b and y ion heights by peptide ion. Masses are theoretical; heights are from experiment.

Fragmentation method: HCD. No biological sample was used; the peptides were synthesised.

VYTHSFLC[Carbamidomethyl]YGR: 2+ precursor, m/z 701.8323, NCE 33
902.419[100] = y7
520.243[39] = y8^2+
815.387[39] = y6
1039.478[28] = y8
1140.526[25] = y9
570.766[22] = y9^2+
263.139[19] = b2
668.318[19] = y5
555.234[15] = y4
652.298[10] = y10^2+
175.119[7] = y1
395.204[6] = y3
588.278[5] = b5
232.140[4] = y2
501.246[4] = b4
364.187[3] = b3
848.430[2] = b7
1303.589[2] = y10

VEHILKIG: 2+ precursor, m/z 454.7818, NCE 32
340.726[100] = y6^2+
366.177[52] = b3
479.261[44] = b4
189.123[33] = y2
592.345[29] = b5
229.118[25] = b2
430.302[22] = y4
317.218[21] = y3
680.445[18] = y6
405.248[16] = y7^2+
543.386[15] = y5
417.266[9] = b7^2+
720.440[8] = b6
240.134[4] = b4^2+
360.724[3] = b6^2+

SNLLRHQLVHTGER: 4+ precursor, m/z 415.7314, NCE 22
486.948[100] = y12^3+
449.253[52] = y11^3+
524.962[30] = y13^3+
202.082[26] = b2
462.231[17] = y4
231.619[9] = y4^2+
400.232[9] = b10^3+
411.558[9] = y10^3+
531.314[9] = b9^2+
300.148[4] = y5^2+
315.166[4] = b3
406.225[4] = y7^2+
599.290[4] = y5
599.844[4] = b10^2+

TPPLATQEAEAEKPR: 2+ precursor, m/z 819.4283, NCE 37
1439.749[100] = y13
1158.575[44] = y10
1229.612[38] = y11
768.904[37] = y14^2+
600.346[24] = y5
929.469[23] = y8
720.378[21] = y13^2+
400.267[20] = y3
296.160[19] = b3
199.108[18] = b2
1057.527[17] = y9
1342.696[17] = y12
800.426[16] = y7
272.172[13] = y2
175.119[11] = y1

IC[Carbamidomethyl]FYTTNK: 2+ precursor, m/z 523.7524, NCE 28
773.383[100] = y6
933.413[55] = y7
274.122[43] = b2
626.314[27] = y5
467.210[23] = y7^2+
463.251[14] = y4
362.203[7] = y3
261.156[6] = y2
421.190[6] = b3
147.113[2] = y1

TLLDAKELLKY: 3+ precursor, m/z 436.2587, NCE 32
310.176[100] = y2
215.139[88] = b2
182.081[67] = y1
546.819[61] = y9^2+
490.277[50] = y8^2+
432.763[45] = y7^2+
665.387[39] = y5
979.546[33] = y8
642.382[24] = b6
864.519[24] = y7
793.482[21] = y6
423.260[20] = y3
397.245[19] = y6^2+
536.344[16] = y4
603.361[11] = y10^2+
443.250[6] = b4
328.223[4] = b3
321.695[3] = b6^2+
771.425[3] = b7
1092.630[3] = y9
884.509[2] = b8

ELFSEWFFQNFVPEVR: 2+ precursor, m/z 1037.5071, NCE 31
500.283[100] = y4
274.187[29] = y2
1135.589[28] = y9
1282.658[27] = y10
860.462[21] = y7
988.521[15] = y8
599.351[14] = y5
175.119[13] = y1
1468.737[12] = y11
746.420[10] = y6
792.356[4] = b6
939.425[3] = b7
1597.780[3] = y12

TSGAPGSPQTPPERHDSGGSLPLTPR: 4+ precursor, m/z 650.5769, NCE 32
858.445[100] = y16^2+
761.721[74] = y22^3+
583.356[49] = y5
246.108[35] = b3
908.969[31] = y17^2+
1021.524[26] = y19^2+
681.352[23] = y19^3+
189.087[22] = b2
292.182[22] = y5^2+
317.146[18] = b4
809.918[15] = y15^2+
572.632[12] = y16^3+
568.264[9] = b17^3+
984.547[9] = y10
1093.551[8] = y21^2+
486.303[6] = y4
696.871[6] = y13^2+
972.998[6] = y18^2+
373.219[5] = y3
558.252[5] = b7
710.363[5] = y20^3+
272.172[3] = y2
851.893[3] = b17^2+
1065.040[3] = y20^2+
414.198[2] = b5
696.440[2] = y6
729.370[2] = y21^3+
804.407[2] = y24^3+
897.515[2] = y9
952.430[2] = b20^2+
1099.574[2] = y11
1142.078[2] = y22^2+
175.119[1] = y1
471.220[1] = b6
618.820[1] = y12^2+
840.494[1] = y8

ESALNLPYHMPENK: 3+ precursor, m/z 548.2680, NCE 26
508.237[100] = y8^2+
621.800[81] = y10^2+
564.779[59] = y9^2+
678.342[33] = y11^2+
1015.467[27] = y8
713.861[20] = y12^2+
487.251[12] = y4
261.156[10] = y2
757.377[9] = y13^2+
755.350[8] = y6
378.179[7] = y6^2+
217.082[6] = b2
147.113[5] = y1
618.292[5] = y5
288.119[4] = b3
459.711[4] = y7^2+

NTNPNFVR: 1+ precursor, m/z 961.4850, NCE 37
175.119[100] = y1
216.098[97] = b2
632.352[48] = y5
330.141[17] = b3
421.256[17] = y3
746.394[15] = y6
427.194[14] = b4
688.305[12] = b6
274.187[10] = y2
541.237[9] = b5

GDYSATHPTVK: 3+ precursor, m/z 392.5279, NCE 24
420.732[100] = y8^2+
502.264[69] = y9^2+
377.216[35] = y7^2+
444.282[30] = y4
173.056[25] = b2
341.698[17] = y6^2+
753.425[16] = y7
682.388[14] = y6
581.341[11] = y5
840.457[11] = y8
147.113[9] = y1
291.174[7] = y5^2+
222.644[4] = y4^2+
336.119[3] = b3
559.777[3] = y10^2+
246.181[2] = y2
347.229[2] = y3

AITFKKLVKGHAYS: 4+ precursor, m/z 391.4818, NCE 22
460.266[100] = y12^3+
497.961[27] = y13^3+
106.050[10] = y1
486.626[9] = b13^3+
185.128[7] = b2
432.271[6] = b12^3+
647.903[6] = b12^2+
565.838[5] = y10^2+
269.113[4] = y2
426.584[3] = y11^3+
612.385[3] = b11^2+
639.372[3] = y11^2+
408.592[2] = b11^3+
689.896[2] = y12^2+
437.743[1] = y8^2+
501.790[1] = y9^2+

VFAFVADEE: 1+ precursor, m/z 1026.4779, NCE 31
318.181[100] = b3
247.144[44] = b2
465.250[36] = b4
562.235[7] = y5
463.167[6] = y4
564.318[6] = b5
277.103[4] = y2
392.130[3] = y3
148.060[2] = y1
709.304[2] = y6
635.355[1] = b6
750.382[1] = b7